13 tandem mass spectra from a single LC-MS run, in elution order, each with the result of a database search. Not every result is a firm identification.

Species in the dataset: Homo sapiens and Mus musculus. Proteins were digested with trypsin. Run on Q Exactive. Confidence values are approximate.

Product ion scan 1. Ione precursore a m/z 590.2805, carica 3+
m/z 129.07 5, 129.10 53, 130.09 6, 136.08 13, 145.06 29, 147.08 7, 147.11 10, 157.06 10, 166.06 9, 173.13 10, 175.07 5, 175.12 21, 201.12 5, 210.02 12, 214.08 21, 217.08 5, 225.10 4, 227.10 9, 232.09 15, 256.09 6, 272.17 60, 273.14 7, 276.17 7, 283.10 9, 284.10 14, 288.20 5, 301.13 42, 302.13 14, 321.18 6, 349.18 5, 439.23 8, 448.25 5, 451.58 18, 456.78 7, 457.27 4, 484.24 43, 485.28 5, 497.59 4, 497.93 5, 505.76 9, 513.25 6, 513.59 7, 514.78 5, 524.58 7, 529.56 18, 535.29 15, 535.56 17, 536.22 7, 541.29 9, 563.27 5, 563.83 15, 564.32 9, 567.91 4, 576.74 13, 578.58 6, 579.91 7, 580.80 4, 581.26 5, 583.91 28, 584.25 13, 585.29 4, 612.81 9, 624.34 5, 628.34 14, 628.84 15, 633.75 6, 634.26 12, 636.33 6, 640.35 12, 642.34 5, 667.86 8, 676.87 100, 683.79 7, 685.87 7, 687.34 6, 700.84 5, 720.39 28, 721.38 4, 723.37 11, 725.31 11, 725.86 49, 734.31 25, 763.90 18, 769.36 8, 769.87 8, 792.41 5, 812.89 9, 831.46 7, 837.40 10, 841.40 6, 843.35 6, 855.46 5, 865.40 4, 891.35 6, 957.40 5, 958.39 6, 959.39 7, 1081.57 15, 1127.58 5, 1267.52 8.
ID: SGSSPEVDSKSRLS(ph)PR 80% / SGSSPEVDS(ph)KSRLSPR 10% / SGSSPEVDSKS(ph)RLSPR 10%
The doubt is over which residue is modified.
Source protein: Serine/arginine repetitive matrix protein 2 (SRRM2, Q9UQ35)
Assignments for the leading candidate: 676.87 y12-H3PO4++; 272.17 y2; 725.86 y12++; 145.06 b2; 720.39 y13-H3PO4++; 175.12 y1; 214.08 b3-H2O; 763.90 y14-H3PO4++; 628.84 y11-H3PO4++ isotope; 232.09 b3; 628.34 y11-H3PO4++; 812.89 y14++; 505.76 y8++; 612.81 y10++; 456.78 y8-H3PO4++; 513.59 y13+++ isotope; 513.25 y13+++; 841.40 y15++; 563.27 y9++; 792.41 y15-H3PO4++

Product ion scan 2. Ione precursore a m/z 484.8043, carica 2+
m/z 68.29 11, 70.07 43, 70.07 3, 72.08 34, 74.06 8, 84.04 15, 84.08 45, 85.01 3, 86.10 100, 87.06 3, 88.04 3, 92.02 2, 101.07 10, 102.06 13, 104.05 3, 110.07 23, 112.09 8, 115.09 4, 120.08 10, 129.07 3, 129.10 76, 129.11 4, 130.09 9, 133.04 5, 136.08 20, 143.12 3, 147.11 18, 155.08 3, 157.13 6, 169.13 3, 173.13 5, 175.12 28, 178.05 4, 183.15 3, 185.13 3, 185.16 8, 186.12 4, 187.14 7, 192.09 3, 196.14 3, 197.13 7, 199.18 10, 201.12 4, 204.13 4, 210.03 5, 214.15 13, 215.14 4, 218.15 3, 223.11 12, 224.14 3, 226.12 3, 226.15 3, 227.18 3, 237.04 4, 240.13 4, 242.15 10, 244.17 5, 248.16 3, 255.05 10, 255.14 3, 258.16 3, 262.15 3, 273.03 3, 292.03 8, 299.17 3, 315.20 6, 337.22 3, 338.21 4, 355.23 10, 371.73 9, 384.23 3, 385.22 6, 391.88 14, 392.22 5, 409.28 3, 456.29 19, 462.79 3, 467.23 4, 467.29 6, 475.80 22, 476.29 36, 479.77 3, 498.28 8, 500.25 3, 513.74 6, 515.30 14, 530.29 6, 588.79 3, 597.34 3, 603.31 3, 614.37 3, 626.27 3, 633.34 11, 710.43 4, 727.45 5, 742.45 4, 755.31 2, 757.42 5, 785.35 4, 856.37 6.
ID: QLLVPSRR 35%
Assignments: 86.10 imm L/I; 70.07 imm P; 476.29 precursor-NH3++; 72.08 imm V; 175.12 y1; 475.80 precursor-H2O++; 84.04 imm Q-NH3; 515.30 y4; 214.15 a2; 242.15 b2; 355.23 b3; 101.07 a1; 112.09 imm R-NH3; 498.28 y4-NH3; 727.45 y6; 710.43 y6-NH3; 129.11 imm R; 338.21 b3-NH3; 258.16 y4++; 597.34 y5-NH3; 337.22 b3-H2O; 224.14 b2-H2O; 614.37 y5

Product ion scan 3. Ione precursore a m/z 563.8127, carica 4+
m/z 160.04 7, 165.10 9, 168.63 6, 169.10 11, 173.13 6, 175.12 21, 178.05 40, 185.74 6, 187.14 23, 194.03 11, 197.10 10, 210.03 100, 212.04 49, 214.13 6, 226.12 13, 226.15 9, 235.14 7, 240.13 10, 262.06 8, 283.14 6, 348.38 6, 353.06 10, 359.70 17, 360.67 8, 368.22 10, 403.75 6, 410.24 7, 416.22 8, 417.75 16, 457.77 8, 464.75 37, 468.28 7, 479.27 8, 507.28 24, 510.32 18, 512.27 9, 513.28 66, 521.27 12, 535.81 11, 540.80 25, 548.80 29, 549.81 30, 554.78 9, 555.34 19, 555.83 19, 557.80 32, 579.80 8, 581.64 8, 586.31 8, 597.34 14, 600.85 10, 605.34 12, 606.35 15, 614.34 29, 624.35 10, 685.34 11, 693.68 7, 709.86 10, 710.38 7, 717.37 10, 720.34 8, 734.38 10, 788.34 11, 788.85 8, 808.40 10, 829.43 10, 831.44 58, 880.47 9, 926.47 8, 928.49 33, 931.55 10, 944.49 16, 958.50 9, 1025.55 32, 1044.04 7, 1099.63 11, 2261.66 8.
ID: no peptide assigned

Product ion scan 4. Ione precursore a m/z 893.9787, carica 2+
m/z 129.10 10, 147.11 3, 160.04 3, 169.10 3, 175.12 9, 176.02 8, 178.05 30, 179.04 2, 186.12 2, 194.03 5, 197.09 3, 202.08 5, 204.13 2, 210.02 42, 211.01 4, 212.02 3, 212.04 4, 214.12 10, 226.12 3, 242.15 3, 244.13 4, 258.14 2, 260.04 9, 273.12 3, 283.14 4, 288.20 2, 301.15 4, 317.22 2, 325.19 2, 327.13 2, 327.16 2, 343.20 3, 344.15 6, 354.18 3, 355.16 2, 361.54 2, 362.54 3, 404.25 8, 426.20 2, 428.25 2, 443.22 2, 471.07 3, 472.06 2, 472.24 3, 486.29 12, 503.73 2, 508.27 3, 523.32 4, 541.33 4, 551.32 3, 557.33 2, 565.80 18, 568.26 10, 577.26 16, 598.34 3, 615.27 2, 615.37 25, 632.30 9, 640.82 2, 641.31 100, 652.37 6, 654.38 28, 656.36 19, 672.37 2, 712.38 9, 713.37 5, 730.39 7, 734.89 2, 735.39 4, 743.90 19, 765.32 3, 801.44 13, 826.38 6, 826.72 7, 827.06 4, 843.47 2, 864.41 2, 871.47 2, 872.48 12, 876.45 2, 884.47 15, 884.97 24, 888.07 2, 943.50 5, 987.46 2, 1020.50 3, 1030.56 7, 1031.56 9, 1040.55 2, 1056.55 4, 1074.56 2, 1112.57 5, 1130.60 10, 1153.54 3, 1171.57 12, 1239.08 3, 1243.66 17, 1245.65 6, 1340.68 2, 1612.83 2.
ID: ALDKLDGTEIN(deam)GRNIR as its M+1 isotope 90%
Calculated mass: 1784.9381 Da
Stretches of unproven order: A1-D3, T8-E9, G12-N14
Assignments: 615.37 y5; 884.97 precursor-NH3++; 743.90 y13++; 656.36 b6; 565.80 y10++; 884.47 precursor-H2O++; 1171.57 b11; 1130.60 y10; 175.12 y1; 730.39 y6; 713.37 b7; 1112.57 y10-H2O; 541.33 b5; 1056.55 b10; 523.32 b5-H2O; 735.39 y13-NH3++; 598.34 y5-NH3; 472.24 b9++; 843.47 y7; 734.89 y13-H2O++; 288.20 y2; 428.25 b4; 1340.68 y12-H2O

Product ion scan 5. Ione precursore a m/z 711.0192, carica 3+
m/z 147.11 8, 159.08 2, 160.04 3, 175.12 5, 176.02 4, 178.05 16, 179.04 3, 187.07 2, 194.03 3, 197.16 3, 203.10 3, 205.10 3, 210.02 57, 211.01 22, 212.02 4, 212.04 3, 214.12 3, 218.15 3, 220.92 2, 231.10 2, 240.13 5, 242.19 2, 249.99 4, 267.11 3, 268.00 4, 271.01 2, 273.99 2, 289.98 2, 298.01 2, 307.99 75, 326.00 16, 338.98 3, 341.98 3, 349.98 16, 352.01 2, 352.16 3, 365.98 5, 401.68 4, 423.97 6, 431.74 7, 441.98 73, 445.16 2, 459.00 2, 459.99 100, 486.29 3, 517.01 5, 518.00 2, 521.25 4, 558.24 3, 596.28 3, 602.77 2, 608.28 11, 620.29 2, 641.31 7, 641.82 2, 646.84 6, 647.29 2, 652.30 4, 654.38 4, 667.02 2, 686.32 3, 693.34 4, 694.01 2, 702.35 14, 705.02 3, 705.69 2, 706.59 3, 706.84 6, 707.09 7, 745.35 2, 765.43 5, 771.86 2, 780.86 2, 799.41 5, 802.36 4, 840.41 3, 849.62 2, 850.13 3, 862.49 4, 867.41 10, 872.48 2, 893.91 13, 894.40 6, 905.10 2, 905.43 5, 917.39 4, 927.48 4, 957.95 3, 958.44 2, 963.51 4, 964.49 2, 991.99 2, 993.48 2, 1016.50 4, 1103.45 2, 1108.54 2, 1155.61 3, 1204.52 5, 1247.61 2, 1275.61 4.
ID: FGFVDAQKEDMPPEHVRK as its M+1 isotope 65%
Assignments: 147.11 y1; 431.74 y7++; 905.43 b16-H2O++; 765.43 y6; 862.49 y7; 840.41 y14++; 705.02 precursor-NH3+++; 352.16 b3; 205.10 b2; 991.99 y17++; 1108.54 y9

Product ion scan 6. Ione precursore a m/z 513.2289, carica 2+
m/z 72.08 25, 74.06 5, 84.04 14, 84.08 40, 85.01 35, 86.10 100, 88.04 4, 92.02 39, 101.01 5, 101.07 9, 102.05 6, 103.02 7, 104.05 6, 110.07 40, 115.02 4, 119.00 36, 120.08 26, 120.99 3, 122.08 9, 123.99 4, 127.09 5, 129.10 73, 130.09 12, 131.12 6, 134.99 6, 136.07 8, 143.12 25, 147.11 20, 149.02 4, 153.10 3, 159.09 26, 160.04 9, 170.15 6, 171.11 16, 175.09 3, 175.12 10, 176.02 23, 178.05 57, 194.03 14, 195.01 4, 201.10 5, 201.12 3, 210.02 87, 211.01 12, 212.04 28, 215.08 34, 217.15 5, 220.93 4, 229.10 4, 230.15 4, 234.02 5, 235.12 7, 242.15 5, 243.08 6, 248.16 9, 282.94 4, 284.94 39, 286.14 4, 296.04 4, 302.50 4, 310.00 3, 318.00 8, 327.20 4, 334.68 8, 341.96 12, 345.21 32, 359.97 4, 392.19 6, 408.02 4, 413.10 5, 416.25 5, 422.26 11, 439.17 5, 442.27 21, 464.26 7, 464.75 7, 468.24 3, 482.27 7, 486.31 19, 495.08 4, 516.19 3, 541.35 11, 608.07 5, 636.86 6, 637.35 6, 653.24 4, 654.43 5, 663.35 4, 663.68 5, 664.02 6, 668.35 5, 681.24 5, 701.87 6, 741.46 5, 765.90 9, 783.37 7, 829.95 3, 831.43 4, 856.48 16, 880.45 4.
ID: C(pyrocam)VDWHPTK 75%
Assignments: 129.10 y1-H2O; 84.08 imm K-NH3; 110.07 imm H; 215.08 a2; 345.21 y3; 159.09 imm W; 72.08 imm V; 147.11 y1; 130.09 y1-NH3; 248.16 y2; 334.68 y5++; 482.27 y4; 464.26 y4-H2O; 783.37 y6; 392.19 y6++; 243.08 b2; 74.06 imm T; 681.24 b5; 668.35 y5; 653.24 a5; 327.20 y3-H2O; 88.04 imm D; 230.15 y2-H2O

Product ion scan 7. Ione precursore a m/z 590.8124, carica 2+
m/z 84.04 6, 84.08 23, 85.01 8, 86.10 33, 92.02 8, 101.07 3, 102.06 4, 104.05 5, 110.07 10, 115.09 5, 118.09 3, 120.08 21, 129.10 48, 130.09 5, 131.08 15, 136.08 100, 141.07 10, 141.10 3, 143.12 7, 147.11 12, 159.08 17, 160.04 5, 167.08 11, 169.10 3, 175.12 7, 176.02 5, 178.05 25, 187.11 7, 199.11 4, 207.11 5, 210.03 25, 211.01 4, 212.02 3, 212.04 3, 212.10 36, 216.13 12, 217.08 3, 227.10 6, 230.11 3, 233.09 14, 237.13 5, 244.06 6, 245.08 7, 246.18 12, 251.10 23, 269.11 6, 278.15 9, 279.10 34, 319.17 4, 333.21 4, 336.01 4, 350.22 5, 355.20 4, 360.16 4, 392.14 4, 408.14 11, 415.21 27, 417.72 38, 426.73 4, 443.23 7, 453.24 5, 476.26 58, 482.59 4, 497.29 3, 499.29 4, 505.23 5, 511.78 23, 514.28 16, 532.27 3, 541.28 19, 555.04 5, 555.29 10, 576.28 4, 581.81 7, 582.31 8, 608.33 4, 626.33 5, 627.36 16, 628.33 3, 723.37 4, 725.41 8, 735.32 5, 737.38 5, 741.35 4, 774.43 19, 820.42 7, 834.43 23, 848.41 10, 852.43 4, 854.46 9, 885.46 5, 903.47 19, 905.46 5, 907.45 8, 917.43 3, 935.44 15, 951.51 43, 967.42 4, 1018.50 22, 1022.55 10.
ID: ASAPESGLLSKV with a sodium ion in place of a proton (+21.982 Da) (unlocalised) 90%
Assignments: 476.26 y9++; 951.51 y9; 212.10 b3-H2O; 86.10 imm L/I; 511.78 y10++; 84.08 imm K-NH3; 159.08 b2; 131.08 a2; 935.44 b10; 246.18 y2; 848.41 b9; 555.29 y11++; 141.07 b2-H2O; 1022.55 y10; 854.46 y8; 907.45 a10; 582.31 precursor-H2O++ isotope; 820.42 a9; 581.81 precursor-H2O++; 735.32 b8; 333.21 y3; 118.09 y1; 917.43 b10-H2O; 532.27 b11++; 230.11 b3

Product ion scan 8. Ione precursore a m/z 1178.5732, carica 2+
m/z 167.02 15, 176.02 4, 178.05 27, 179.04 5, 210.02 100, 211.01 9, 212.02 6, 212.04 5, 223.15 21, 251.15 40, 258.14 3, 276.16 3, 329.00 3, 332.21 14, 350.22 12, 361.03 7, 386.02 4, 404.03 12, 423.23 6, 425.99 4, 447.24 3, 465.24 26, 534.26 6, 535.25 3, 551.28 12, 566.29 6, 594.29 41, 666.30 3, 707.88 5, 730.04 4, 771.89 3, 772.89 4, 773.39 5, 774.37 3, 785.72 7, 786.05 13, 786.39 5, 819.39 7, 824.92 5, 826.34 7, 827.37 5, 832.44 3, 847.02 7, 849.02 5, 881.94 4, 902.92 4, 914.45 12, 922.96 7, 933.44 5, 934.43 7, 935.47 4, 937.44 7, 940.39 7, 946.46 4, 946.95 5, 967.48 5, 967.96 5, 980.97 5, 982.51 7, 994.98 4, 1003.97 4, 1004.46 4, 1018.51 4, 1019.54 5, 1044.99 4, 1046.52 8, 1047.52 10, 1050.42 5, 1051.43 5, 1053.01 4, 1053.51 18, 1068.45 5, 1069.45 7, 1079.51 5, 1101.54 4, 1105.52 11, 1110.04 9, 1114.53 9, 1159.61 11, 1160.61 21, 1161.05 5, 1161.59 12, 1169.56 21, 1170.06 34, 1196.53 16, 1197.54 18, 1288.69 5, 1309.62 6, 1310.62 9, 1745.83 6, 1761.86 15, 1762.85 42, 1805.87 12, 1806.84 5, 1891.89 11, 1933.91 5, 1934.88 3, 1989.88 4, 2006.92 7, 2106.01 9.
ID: HLVDEPQN(deam)LIKQNC(cam)DQFEK 80%
Assignments: 1762.85 y14; 594.29 b5; 251.15 b2; 1170.06 precursor-NH3++; 465.24 b4; 223.15 a2; 1169.56 precursor-H2O++; 1160.61 b10; 1197.54 y9 isotope; 1053.51 y17++; 1196.53 y9; 332.21 b3-H2O; 350.22 b3; 1805.87 b15; 551.28 y4; 1891.89 y15; 1105.52 b18++; 1047.52 b9; 1310.62 y10 isotope; 2106.01 y17; 1110.04 y18++; 1069.45 y8 isotope; 934.43 b8; 937.44 y15-H2O++; 819.39 b7; 940.39 y7; 826.34 y6; 2006.92 y16; 423.23 y3; 566.29 a5; 1309.62 y10; 1745.83 y14-NH3; 534.26 y4-NH3; 1068.45 y8; 1051.43 y8-NH3; 1288.69 b11; 946.95 y15++ isotope; 1933.91 b16; 1050.42 y8-H2O; 1044.99 y17-NH3++; 1989.88 y16-NH3; 1101.54 y18-NH3++; 1003.97 y16++; 946.46 y15++; 258.14 y2-H2O; 276.16 y2; 666.30 y5; 447.24 b4-H2O

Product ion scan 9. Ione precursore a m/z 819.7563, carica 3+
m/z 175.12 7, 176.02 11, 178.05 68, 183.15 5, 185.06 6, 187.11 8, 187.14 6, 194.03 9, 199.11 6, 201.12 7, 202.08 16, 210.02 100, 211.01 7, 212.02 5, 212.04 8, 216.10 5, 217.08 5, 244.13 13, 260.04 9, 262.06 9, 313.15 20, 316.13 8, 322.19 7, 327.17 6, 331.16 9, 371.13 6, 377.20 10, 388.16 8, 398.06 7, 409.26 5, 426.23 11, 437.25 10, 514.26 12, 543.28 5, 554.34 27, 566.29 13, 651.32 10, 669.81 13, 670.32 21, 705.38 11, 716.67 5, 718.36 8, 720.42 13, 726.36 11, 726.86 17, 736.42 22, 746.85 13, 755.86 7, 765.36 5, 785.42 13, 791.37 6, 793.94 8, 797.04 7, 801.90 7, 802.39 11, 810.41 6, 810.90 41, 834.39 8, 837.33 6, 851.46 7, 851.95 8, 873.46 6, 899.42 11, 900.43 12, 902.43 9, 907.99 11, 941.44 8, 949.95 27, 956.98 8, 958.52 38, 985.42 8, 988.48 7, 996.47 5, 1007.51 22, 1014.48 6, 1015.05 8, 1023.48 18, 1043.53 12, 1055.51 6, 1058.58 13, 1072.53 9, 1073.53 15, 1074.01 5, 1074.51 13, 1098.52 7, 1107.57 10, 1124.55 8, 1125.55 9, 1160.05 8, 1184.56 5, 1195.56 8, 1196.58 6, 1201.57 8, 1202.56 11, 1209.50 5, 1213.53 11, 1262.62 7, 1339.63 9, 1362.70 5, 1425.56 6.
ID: SGVSITIDDPVRTAQVPS(ph)PPRGK 85%
Calculated mass: 2456.2425 Da
Stretches of unproven order: S1-V3, I7-D9, P10-S18, P19-K23
Assignments: 958.52 y18-H3PO4++; 554.34 y5; 1007.51 y18++; 736.42 y14-H3PO4++; 313.15 b4-H2O; 720.42 y7-H3PO4; 1058.58 y20-H3PO4++; 785.42 y14++; 244.13 b3; 514.26 y9-H2O++; 907.99 y17-H3PO4++; 426.23 b5-H2O; 1107.57 y20++; 331.16 b4; 956.98 y17++; 851.95 y16-H3PO4++ isotope; 793.94 y15-H3PO4++; 187.11 y2-NH3; 1015.05 y19-H3PO4++; 851.46 y16-H3PO4++

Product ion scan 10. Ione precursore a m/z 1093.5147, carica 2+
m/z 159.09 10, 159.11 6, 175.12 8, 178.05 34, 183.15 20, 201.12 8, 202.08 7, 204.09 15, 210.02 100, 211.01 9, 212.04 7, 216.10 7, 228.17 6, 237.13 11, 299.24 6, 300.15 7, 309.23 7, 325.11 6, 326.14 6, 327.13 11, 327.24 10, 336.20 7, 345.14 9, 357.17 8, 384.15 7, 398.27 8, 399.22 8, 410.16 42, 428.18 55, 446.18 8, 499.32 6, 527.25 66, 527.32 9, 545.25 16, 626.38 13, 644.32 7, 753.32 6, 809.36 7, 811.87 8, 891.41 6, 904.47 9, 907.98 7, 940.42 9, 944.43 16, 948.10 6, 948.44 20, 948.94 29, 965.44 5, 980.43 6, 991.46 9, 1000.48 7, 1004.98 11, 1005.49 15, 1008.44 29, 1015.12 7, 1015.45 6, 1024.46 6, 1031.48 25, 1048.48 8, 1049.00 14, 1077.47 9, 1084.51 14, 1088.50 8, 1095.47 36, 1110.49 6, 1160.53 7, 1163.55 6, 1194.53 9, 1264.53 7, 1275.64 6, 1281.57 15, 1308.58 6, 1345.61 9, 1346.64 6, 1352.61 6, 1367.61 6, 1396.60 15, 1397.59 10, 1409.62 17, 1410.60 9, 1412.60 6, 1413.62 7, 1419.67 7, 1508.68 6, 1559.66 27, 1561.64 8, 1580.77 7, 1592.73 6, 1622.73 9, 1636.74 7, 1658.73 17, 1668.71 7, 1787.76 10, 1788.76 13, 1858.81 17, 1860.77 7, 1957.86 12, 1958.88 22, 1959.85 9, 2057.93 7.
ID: KVVAEVYDQERFDNSDLSA as its M+1 isotope 85%
Calculated mass: 2184.0335 Da
Stretches of unproven order: K1-V2, Q9-E10, R11-D16
Assignments: 948.94 b16++ isotope; 1559.66 y13; 948.44 b16++; 1658.73 y14; 1858.81 y16; 1005.49 b17++ isotope; 1281.57 y11; 1396.60 y12; 1084.51 precursor-NH3++; 626.38 b6; 1788.76 y15 isotope; 1957.86 y17; 1004.98 b17++; 327.24 b3; 1787.76 y15; 527.32 b5; 904.47 b8; 1048.48 b18++; 398.27 b4; 1264.53 y11-NH3; 309.23 b3-H2O; 499.32 a5; 228.17 b2; 1024.46 y9; 299.24 a3

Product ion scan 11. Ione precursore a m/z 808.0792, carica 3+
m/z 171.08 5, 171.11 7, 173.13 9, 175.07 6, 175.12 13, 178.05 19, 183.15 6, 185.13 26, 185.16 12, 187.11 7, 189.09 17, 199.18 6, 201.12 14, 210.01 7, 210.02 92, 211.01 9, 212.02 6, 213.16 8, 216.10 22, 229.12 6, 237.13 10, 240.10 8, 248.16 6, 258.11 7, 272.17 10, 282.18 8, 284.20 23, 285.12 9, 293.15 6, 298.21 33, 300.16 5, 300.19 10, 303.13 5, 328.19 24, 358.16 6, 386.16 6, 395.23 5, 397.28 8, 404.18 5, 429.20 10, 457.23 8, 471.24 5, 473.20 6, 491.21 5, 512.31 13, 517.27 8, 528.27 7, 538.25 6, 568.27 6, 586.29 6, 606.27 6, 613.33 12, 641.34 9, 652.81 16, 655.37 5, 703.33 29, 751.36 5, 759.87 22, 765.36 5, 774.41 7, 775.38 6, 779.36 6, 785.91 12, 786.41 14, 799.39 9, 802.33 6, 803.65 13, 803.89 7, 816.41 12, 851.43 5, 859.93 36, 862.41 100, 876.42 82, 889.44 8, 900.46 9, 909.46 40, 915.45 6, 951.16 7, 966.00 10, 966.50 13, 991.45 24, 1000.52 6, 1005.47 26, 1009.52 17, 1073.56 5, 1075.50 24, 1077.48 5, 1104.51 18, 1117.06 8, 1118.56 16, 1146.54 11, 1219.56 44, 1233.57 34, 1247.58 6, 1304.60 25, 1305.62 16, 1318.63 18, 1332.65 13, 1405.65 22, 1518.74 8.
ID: STSQSIVSLLTGTAGEDEKSASPR as its M+1 isotope 99%
Calculated mass: 2420.2031 Da
Source protein: Ubiquitin carboxyl-terminal hydrolase 43 (USP43, Q70EL4)
Stretches of unproven order: S1-T2, G15-E16, E18-K19, S20-S22
Assignments: 909.46 y18++; 859.93 y17++; 703.33 y14++; 1304.60 y13; 1075.50 y10; 1405.65 y14; 759.87 y15++; 1009.52 y20++; 189.09 b2; 652.81 y13++; 966.50 y19++ isotope; 175.12 y1; 816.41 y16++; 1146.54 y11; 966.00 y19++; 272.17 y2; 300.19 int SIV; 285.12 int SQS-H2O; 900.46 y18-H2O++; 1117.06 y22++; 282.18 int SIV-H2O; 889.44 y8; 517.27 y5; 1518.74 y15; 774.41 y7; 258.11 b3-H2O; 538.25 y10++; 473.20 b5-H2O; 1000.52 y20-H2O++; 386.16 b4-H2O; 586.29 b6-H2O; 1247.58 y12; 404.18 b4; 303.13 int SQS; 491.21 b5; 1073.56 y21++; 851.43 y17-NH3++; 171.08 b2-H2O; 751.36 y15-NH3++

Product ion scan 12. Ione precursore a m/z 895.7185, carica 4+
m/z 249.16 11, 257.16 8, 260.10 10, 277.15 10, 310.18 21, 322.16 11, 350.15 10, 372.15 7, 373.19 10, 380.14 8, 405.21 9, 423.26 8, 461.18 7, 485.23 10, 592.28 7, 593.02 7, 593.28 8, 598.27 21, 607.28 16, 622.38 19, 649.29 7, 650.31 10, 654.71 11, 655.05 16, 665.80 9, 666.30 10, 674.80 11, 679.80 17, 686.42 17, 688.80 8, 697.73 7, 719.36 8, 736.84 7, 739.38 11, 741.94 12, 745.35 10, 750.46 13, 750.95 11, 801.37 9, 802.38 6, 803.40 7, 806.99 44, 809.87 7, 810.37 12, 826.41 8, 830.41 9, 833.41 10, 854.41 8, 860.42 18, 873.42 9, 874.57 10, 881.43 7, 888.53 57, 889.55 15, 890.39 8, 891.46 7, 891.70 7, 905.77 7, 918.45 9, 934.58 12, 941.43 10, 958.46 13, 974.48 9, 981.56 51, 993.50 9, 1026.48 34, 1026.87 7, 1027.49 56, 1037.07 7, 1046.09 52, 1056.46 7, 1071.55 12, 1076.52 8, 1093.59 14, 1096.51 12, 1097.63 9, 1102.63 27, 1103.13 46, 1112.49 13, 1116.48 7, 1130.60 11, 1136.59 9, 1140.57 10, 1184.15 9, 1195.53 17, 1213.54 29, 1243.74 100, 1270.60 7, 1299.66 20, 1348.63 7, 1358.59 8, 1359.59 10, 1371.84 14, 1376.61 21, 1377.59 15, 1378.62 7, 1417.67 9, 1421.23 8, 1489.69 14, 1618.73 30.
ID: SSQSIVHSN(deam)GNTYLEWYLQKPGQSPKLLIYK 95%
Calculated mass: 3578.8409 Da
Stretches of unproven order: S1-V6, G10-N11, P21-S24, P25-L28, Y30-K31
Assignments: 1243.74 y11; 888.53 y15++; 1046.09 y17++; 981.56 y16++; 1103.13 y18++ isotope; 806.99 y14++; 1618.73 b15; 1213.54 b12; 1102.63 y18++; 310.18 y2; 1376.61 b13; 598.27 b12-H2O++; 622.38 y11++; 686.42 y12++; 1195.53 b12-H2O; 679.80 b13-H2O++; 655.05 y16+++ isotope; 607.28 b12++; 1489.69 b14; 1371.84 y12; 750.46 y13++; 1112.49 b11; 810.37 b15++ isotope; 1096.51 b19-NH3++; 741.94 y13-NH3++; 322.16 int WY-CO; 739.38 b7; 249.16 int YL-CO; 654.71 y16+++; 941.43 b9; 1359.59 b13-NH3; 485.23 b5-H2O; 745.35 b14++; 874.57 y7; 277.15 int YL; 350.15 int WY; 993.50 y25+++; 801.37 b15-NH3++; 1184.15 y19++; 405.21 int YLQ; 257.16 int QK; 688.80 b13++; 1358.59 b13-H2O; 423.26 y3; 826.41 b8; 1421.23 y24++; 891.46 precursor-NH3++++; 592.28 int YLEW; 697.73 y17+++; 372.15 b4-H2O; 1037.07 y17-H2O++; 809.87 b15++; 736.84 b14-NH3++

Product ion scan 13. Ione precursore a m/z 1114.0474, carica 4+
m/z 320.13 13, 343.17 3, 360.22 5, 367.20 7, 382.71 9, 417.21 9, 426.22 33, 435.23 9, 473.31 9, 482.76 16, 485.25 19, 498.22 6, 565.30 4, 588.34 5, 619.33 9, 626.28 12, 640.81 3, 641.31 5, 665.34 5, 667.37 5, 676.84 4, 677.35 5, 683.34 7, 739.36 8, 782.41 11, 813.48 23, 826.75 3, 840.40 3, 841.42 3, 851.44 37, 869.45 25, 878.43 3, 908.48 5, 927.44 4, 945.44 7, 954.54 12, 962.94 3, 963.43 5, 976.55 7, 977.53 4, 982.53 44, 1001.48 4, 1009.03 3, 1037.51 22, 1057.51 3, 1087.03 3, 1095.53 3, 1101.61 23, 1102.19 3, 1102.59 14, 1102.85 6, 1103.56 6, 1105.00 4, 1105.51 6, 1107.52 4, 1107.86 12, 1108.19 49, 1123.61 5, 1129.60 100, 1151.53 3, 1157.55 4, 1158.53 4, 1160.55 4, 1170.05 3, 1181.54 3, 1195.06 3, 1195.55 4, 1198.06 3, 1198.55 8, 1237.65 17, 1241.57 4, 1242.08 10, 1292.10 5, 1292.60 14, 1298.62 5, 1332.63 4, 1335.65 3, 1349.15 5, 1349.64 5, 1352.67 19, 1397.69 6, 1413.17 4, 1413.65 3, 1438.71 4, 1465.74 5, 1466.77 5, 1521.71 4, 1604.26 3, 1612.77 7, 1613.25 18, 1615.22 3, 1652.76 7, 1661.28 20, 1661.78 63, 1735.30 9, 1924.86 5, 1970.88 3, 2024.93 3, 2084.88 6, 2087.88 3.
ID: unknown